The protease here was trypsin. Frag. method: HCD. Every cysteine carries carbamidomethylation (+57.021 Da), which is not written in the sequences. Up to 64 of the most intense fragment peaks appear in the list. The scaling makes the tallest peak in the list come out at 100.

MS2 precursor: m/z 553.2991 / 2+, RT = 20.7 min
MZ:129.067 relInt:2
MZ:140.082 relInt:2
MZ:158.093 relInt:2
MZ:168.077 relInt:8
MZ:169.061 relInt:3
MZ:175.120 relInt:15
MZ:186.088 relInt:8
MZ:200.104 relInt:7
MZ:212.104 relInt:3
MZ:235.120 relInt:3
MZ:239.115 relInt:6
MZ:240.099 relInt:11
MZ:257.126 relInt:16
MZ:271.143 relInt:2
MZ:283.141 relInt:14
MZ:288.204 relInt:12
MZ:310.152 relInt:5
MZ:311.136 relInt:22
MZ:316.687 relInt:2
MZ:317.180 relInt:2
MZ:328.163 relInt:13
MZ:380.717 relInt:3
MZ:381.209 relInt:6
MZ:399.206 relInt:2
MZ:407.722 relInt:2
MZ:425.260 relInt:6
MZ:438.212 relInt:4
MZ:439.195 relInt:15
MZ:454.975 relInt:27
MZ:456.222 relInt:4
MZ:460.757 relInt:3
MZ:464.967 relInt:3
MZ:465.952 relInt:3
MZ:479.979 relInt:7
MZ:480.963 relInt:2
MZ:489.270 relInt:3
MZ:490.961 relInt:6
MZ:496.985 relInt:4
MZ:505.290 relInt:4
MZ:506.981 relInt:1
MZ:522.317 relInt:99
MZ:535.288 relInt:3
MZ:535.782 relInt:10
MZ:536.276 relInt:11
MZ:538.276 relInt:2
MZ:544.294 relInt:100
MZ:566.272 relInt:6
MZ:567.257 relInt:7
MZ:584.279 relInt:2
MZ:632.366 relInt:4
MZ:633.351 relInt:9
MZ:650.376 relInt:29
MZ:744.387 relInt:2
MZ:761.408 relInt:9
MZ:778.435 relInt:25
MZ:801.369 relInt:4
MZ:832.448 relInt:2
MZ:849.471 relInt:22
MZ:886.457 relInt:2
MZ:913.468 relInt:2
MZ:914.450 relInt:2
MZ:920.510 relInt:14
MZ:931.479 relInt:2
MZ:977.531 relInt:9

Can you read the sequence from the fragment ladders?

The precursor ion at m/z 553.2991 carries charge 2+, so its neutral mass is 1104.584 Da.

y fragments, read from the C-terminus, starting with one water and one proton (19.018):
y1 175.120: +156.102 = R
y2 288.204: +113.084 = L/I
y3 425.260: +137.056 = H
y4 522.317: +97.057 = P
y5 650.376: +128.059 = Q
y6 778.435: +128.059 = Q
y7 849.471: +71.036 = A
y8 920.510: +71.039 = A
y9 977.531: +57.021 = G
Last y -> MH+ (whole peptide): 128.06 = Q

b ladder (N-terminus first), start = proton (1.007):
b2 186.088: +185.081 = a mass that would fit A + N, or G + Q
b3 257.126: +71.038 = A
b4 328.163: +71.037 = A
b5 456.222: +128.059 = Q
b6 584.279: +128.057 = Q
b(n) 931.479: +347.200 = a gap of unknown composition
From the last b ion to the whole peptide (MH+ - H2O): 156.10 = R

This spectrum was matched to QGAAQQPHLR, which has a computed mass of 1104.579 Da. The mass differences alone cannot distinguish L from I.

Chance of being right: 0.99
Identified fragments: 129.067 is int(GA), 158.093 is a2, 168.077 is b2-H2O, 169.061 is b2-NH3, 175.120 is y1, 186.088 is b2, 200.104 is int(AQ), 235.120 is int(PH), 239.115 is b3-H2O, 240.099 is b3-NH3, 257.126 is b3, 271.143 is int(AAQ), 288.204 is y2, 310.152 is b4-H2O, 311.136 is b4-NH3, 317.180 is y5-NH3++, 328.163 is b4, 381.209 is y6-NH3++, 425.260 is y3, 438.212 is b5-H2O, 439.195 is b5-NH3, 456.222 is b5, 460.757 is y8++, 489.270 is y9++, 505.290 is y4-NH3, 522.317 is y4, 544.294 is precursor-H2O++, 566.272 is b6-H2O, 567.257 is b6-NH3, 584.279 is b6, 633.351 is y5-NH3, 650.376 is y5, 761.408 is y6-NH3, 778.435 is y6, 801.369 is b8-NH3, 832.448 is y7-NH3, 849.471 is y7, 913.468 is b9-H2O, 914.450 is b9-NH3, 920.510 is y8, 931.479 is b9, 977.531 is y9